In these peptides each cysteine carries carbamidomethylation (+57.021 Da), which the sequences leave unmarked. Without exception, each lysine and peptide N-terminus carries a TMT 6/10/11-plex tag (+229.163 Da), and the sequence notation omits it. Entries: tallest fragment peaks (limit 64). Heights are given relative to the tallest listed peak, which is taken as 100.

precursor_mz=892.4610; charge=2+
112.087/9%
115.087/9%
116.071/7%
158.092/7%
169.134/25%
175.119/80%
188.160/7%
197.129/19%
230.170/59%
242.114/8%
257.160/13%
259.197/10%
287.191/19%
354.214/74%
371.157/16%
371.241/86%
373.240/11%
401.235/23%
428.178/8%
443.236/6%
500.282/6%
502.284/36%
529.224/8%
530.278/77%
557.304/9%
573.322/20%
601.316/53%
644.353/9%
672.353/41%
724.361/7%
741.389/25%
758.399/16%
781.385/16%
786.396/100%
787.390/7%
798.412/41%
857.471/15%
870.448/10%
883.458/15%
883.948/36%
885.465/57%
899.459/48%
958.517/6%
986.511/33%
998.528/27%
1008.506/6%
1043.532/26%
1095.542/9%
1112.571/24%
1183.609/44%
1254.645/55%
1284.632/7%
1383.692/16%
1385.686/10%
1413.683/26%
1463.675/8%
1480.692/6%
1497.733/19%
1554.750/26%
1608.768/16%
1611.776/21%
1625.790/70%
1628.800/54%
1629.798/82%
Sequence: GNEAANVTGPSGEPVR
Chance of being right: 0.99
Monoisotopic mass: 1782.9063 Da | Precursor mass error: +0.6 ppm | Bonds covered: 13 of 15 | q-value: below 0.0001 | Taxon: Drosophila melanogaster | Residues whose order the peaks leave open: P10-S11, P14-V15
Ions assigned:
112.087/9% [R-NH3 immonium]
115.087/9% [?]
116.071/7% [?]
158.092/7% [y1-NH3]
169.134/25% [internal PV-CO]
175.119/80% [y1]
188.160/7% [?]
197.129/19% [internal PV]
230.170/59% [intact tag]
242.114/8% [internal GPS]
257.160/13% [y2-NH3]
259.197/10% [a1]
287.191/19% [b1]
354.214/74% [y3-NH3]
371.157/16% [internal PSGE]
371.241/86% [y3]
373.240/11% [a2]
401.235/23% [b2]
428.178/8% [?]
443.236/6% [?]
500.282/6% [y4]
502.284/36% [a3]
529.224/8% [?]
530.278/77% [b3]
557.304/9% [y5]
573.322/20% [a4]
601.316/53% [b4]
644.353/9% [a5]
672.353/41% [b5]
724.361/7% [y7-NH3]
741.389/25% [y7]
758.399/16% [a6]
781.385/16% [y8-NH3]
786.396/100% [b6]
787.390/7% [?]
798.412/41% [y8]
857.471/15% [a7]
870.448/10% [?]
883.458/15% [prec-H2O²⁺]
883.948/36% [prec-NH3²⁺]
885.465/57% [b7]
899.459/48% [y9]
958.517/6% [a8]
986.511/33% [b8]
998.528/27% [y10]
1008.506/6% [?]
1043.532/26% [b9]
1095.542/9% [y11-NH3]
1112.571/24% [y11]
1183.609/44% [y12]
1254.645/55% [y13]
1284.632/7% [b12]
1383.692/16% [y14]
1385.686/10% [a13]
1413.683/26% [b13]
1463.675/8% [?]
1480.692/6% [?]
1497.733/19% [y15]
1554.750/26% [?]
1608.768/16% [?]
1611.776/21% [?]
1625.790/70% [?]
1628.800/54% [?]
1629.798/82% [?]

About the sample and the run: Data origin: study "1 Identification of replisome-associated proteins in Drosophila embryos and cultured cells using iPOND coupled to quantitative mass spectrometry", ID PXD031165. Sampled organism(s): Drosophila melanogaster. Recorded for this sample: extract: iPOND streptavidin pull-down of EdU-labelled nascent chromatin; multiplexed conditions: EdU pulse and thymidine chase replicates. Proteolysis: trypsin. The technique used to fragment the peptides was HCD.